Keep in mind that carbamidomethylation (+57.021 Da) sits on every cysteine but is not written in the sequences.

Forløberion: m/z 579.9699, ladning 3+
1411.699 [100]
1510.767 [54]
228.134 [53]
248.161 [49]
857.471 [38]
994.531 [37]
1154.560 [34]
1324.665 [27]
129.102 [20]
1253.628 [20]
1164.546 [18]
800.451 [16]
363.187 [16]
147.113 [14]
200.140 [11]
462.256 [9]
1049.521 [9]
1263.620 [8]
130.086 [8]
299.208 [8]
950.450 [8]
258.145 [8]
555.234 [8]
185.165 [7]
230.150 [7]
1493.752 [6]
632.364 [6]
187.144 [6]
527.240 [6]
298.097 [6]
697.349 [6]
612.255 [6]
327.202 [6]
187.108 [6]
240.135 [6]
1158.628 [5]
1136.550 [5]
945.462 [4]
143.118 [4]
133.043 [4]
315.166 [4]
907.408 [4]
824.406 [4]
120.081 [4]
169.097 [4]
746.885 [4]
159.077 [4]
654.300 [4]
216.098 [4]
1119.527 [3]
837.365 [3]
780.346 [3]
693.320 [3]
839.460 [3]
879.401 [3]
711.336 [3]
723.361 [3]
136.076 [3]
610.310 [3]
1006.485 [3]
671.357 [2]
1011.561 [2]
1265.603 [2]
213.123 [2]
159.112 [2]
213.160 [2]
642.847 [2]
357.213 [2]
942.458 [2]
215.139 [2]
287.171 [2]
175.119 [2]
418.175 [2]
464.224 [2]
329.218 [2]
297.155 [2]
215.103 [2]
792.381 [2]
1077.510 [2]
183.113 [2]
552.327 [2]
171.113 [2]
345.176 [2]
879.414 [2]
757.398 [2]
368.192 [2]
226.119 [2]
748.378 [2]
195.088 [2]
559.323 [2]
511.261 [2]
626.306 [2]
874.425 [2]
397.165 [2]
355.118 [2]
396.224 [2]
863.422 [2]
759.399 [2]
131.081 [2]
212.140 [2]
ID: GGIVSAVCHGPAGIVDTK - 99%
Mods: only the fixed ones; Chemical formula: C74H124N22O24S; Calculated mass: 1736.8880 Da; Share of listed intensity explained: 77%; Protein's organism: Nematostella vectensis; Neutral mass: 1736.888 Da
Annotated peaks: 1411.70 (y14), 1510.77 (y15), 228.13 (b3), 248.16 (y2), 857.47 (y9), 994.53 (y10), 1154.56 (y11), 1324.67 (y13), 129.10 (y1-H2O), 1253.63 (y12), 800.45 (y8), 363.19 (y3), 147.11 (y1), 200.14 (a3), 462.26 (y4), 130.09 (y1-NH3), 299.21 (a4), 258.15 (int VSA), 185.17 (int IV-CO), 230.15 (y2-H2O), 1493.75 (y15-NH3), 632.36 (y6), 298.10 (int CH), 697.35 (y14-H2O++), 327.20 (b4), 187.11 (int VS), 240.14 (int VSA-H2O), 1136.55 (y11-H2O), 143.12 (int GI-CO), 133.04 (imm. C(cam)), 169.10 (int PA), 746.89 (y15-H2O++), 159.08 (int SA), 839.46 (y9-H2O), 159.11 (int VS-CO), 213.16 (int IV), 357.21 (int GIVS), 418.18 (int SAVC), 215.10 (int VD), 171.11 (int GI), 345.18 (y3-H2O), 226.12 (int GPA), 195.09 (int HG), 397.17 (int VCH), 355.12 (int CHG), 396.22 (b5-H2O), 863.42 (b9-H2O), 131.08 (int SA-CO)

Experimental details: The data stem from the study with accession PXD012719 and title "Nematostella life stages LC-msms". Species of origin: Nematostella vectensis. Proteolysis: trypsin. Spectra were acquired on Q Exactive. The software merged each recognised isotope cluster into one peak at charge 1.